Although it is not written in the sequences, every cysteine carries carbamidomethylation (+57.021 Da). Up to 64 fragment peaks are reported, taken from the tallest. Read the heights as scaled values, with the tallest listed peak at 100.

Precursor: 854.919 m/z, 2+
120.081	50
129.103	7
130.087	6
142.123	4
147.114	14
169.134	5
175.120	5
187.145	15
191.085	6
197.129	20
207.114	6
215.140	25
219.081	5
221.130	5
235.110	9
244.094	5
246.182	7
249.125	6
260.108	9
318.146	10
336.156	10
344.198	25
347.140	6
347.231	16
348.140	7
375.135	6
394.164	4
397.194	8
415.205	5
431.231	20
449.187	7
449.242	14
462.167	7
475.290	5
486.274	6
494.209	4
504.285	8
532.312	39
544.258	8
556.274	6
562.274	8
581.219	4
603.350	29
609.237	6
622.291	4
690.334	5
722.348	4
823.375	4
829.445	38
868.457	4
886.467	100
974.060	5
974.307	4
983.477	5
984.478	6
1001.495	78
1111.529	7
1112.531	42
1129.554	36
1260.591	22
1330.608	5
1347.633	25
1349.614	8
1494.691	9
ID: LTFSMQDGPEAGQTVK
Certainty: 0.99
Molecular formula: C73H117N19O26S
Calculated mass: 1707.8138 Da
Intensity explained: 88%
Cleavages seen: 13 of 15
Taxon: Homo sapiens
Residues the ladder does not order: L1-T2, P9-E10
Fragment assignments: 120.081 = immonium F, 129.103 = y1-H2O+, 130.087 = y1-NH3+, 147.114 = y1+, 187.145 = a2+, 191.085 = internal-SM-CO, 197.129 = b2-H2O+, 207.114 = internal-FS-CO, 215.140 = b2+, 219.081 = internal-SM, 221.130 = internal-TF-CO, 235.110 = internal-FS, 244.094 = internal-QD, 246.182 = y2+, 249.125 = internal-TF, 260.108 = internal-MQ, 318.146 = internal-TFS-H2O, 336.156 = internal-TFS, 344.198 = b3-H2O+, 347.140 = internal-SMQ, 347.231 = y3+, 375.135 = internal-MQD, 431.231 = b4-H2O+, 449.242 = b4+, 462.167 = internal-SMQD, 475.290 = y4+, 494.209 = internal-FSMQ, 532.312 = y5+, 556.274 = y11-H2O++, 562.274 = b5-H2O+, 603.350 = y6+, 622.291 = y12-NH3++, 690.334 = b6-H2O+, 823.375 = b7+, 829.445 = y8+, 868.457 = y9-H2O+, 886.467 = y9+, 983.477 = y10-H2O+, 984.478 = y10-H2O+ isotope, 1001.495 = y10+, 1112.531 = y11-NH3+, 1129.554 = y11+, 1260.591 = y12+, 1330.608 = y13-NH3+, 1347.633 = y13+, 1494.691 = y14+

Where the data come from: Biological source: Homo sapiens. The experiment used HCD for fragmentation.